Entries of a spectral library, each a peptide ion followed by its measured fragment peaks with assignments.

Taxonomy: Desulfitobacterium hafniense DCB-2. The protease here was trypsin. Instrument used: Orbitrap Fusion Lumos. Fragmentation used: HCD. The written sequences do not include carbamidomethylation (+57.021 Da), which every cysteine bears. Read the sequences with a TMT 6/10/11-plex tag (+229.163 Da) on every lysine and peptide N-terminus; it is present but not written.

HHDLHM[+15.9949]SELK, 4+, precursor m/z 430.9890
102.055/48 (immonium E)
110.072/1000 (immonium H)
116.071/37
136.076/146
146.082/53
156.077/198
158.093/53
171.077/31
173.151/29
175.120/97
176.160/34
178.253/172
207.089/35
208.954/44
221.104/32
223.156/33 (internal LH-CO)
225.099/98 (internal HD-CO)
230.078/66
230.171/351 (tag ion)
230.178/28
238.125/34
251.103/28
251.151/29 (internal LH)
252.123/37
252.649/29 (b2 2+)
253.094/94 (internal HD)
281.161/143
282.110/30
290.493/46 (b5 3+)
301.245/38
310.163/198 (b3 2+)
317.203/39
322.152/68
329.240/44
339.236/53 (a1)
339.839/28
348.168/45
361.028/64
366.179/43 (internal HDL)
366.705/56 (b4 2+)
367.231/235 (b1)
376.278/504 (y1)
376.834/38
386.262/57
389.868/29
394.845/55
409.728/34
412.233/32
412.851/32
421.237/166
423.223/73
435.235/124 (b5 2+)
476.752/35
489.363/247 (y2)
504.290/32 (b2)
533.307/58
566.361/51
593.352/161
600.396/32 (y3-H2O)
618.407/39 (y3)
619.319/261 (b3)
703.375/51
705.440/45 (y4)
732.403/214 (b4)
Confidence: 0.98

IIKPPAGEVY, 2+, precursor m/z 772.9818
173.150/45
176.161/41
178.253/65
182.082/40 (y1)
186.154/49
188.161/51
229.168/28
230.171/1000 (tag ion)
266.151/38 (internal PPA)
281.151/30 (y2)
313.246/40
315.261/267 (a1)
323.173/34 (internal PPAG)
330.272/28
342.273/30
343.256/430 (b1)
355.163/116 (internal PAGE)
386.263/128
393.307/132
407.304/301
424.222/90
428.346/53 (a2)
452.217/211 (internal PPAGE)
454.232/56 (internal PAGEV)
455.321/32 (internal KP)
455.358/31
455.831/72
456.341/253 (b2)
471.352/74 (internal IK)
473.368/81
483.316/43
490.361/55
499.347/49
523.291/112
525.879/143
539.877/153 (b6 2+)
551.286/89 (internal PPAGEV)
568.388/167 (b7 2+)
569.296/45
584.437/50
618.912/360
630.490/27
632.909/496 (b8 2+)
635.307/73 (y6)
655.476/134
658.484/133
668.446/78
682.444/83 (b9 2+)
691.449/57
714.350/30 (y7-H2O)
732.360/691 (y7)
785.606/75 (a3)
809.477/32
813.601/214 (b3)
922.561/32
1089.620/101 (y8)
1106.686/35
1107.683/40
1109.692/34
1110.690/37
1202.705/52 (y9)
1386.828/52
1387.826/58
1389.836/56
Confidence: 0.99

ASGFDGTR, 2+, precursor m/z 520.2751
112.088/39 (immonium R-NH3)
113.072/23
115.087/36
116.071/56
120.082/108 (immonium F)
144.078/19
158.093/195 (y1-NH3)
159.077/44 (internal GT)
173.151/21
175.120/388 (y1)
177.103/17
178.255/20
186.154/31
188.161/33
215.115/20
228.099/27
230.172/284 (tag ion)
241.131/20
254.126/104
259.142/71 (y2-NH3)
263.104/26 (internal FD)
271.153/15
273.214/106 (a1)
276.168/27 (y2)
289.164/44
298.153/54
301.209/139 (b1)
315.180/37 (y3-H2O)
316.164/82 (y3-NH3)
320.126/23 (internal GFD)
333.190/1000 (y3)
360.247/33 (a2)
388.242/84 (b2)
407.159/33 (internal SGFD)
413.181/19
417.269/21 (a3)
431.191/46 (y4-NH3)
445.264/212 (b3)
448.218/26 (y4)
489.257/15
498.263/29
511.271/38 (precursor-H2O 2+)
564.338/137 (a4)
592.333/187 (b4)
609.360/32
635.375/77
652.309/44 (y6)
707.361/579 (b5)
722.315/17 (y7-NH3)
739.341/110 (y7)
764.382/188 (b6)
810.378/113
819.426/15
821.403/17
837.436/58 (a7)
847.420/19 (b7-H2O)
864.394/51
865.436/22 (b7)
866.417/18
867.403/68
881.416/208
882.416/279
884.426/260
885.424/295
Confidence: 0.99

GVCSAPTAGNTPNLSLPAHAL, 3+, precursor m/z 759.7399
106.632/47
106.871/56
110.072/437 (immonium H)
113.749/47
152.270/52
156.066/65
167.083/66
171.114/112 (internal PT-CO)
174.217/81
178.249/329
178.255/569
178.837/63
181.098/230 (internal PT-H2O)
182.253/61
199.109/96 (internal PT)
208.921/61
209.105/213 (internal AH)
210.578/60
212.104/221 (internal PN)
216.099/75 (internal NT)
230.172/247 (tag ion)
262.657/124
266.117/69
274.397/83
275.075/78
278.113/71
287.193/101 (b1)
301.051/82
306.158/119 (internal PAH)
308.137/154
317.204/92
325.189/128 (internal PNL)
327.168/80 (internal PTAG)
340.200/216 (y3)
377.196/159 (internal PAHA)
386.262/107 (b2)
441.234/87
490.281/118
508.291/440 (y5)
546.294/221 (b3)
605.330/197 (a4)
615.315/185 (b4-H2O)
633.328/505 (b4)
642.369/117
676.370/489 (a5)
686.352/109 (b5-H2O)
704.365/1000 (b5)
828.888/80
875.979/87
884.453/113 (b7-H2O)
896.092/84
902.466/294 (b7)
935.538/80 (y9)
955.498/85 (b8-H2O)
973.501/144 (b8)
976.498/78
1030.526/281 (b9)
1033.583/106
1144.567/205 (b10)
1201.689/172
1276.584/83
1387.809/89
1394.326/83
1904.036/85
Confidence: 0.99